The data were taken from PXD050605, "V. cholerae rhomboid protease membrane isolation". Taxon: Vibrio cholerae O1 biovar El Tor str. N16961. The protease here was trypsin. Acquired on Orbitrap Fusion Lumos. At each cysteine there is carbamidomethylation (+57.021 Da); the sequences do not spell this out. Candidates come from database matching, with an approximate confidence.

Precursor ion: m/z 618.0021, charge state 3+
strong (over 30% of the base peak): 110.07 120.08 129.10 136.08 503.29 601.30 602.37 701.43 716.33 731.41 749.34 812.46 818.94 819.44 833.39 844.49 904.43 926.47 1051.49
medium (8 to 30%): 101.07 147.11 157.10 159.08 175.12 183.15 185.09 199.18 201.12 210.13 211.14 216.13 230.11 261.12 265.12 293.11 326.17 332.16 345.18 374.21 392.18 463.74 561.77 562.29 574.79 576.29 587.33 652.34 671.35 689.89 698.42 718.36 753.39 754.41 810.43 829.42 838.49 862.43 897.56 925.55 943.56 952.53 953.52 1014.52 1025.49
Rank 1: SKEELEALNHVVSIAGR - firm, 99%
Precursor error: -0.3 ppm
Explained intensity: 28%
Backbone bonds with an ion: 9 of 16
Species: Vibrio cholerae
Residues whose order the peaks leave open: S1-K2, L5-L8, S13-G16
What each peak is:
immonium H	110.07
y1	175.12
b2	216.13
b3	345.18
y5	503.29
b10++	576.29
y6	602.37
y13++	689.89
y7	701.43
y14++	754.41
y15-NH3++	810.43
y15++	818.94
y15++ isotope	819.44
y8	838.49
y9	952.53
b9	1014.52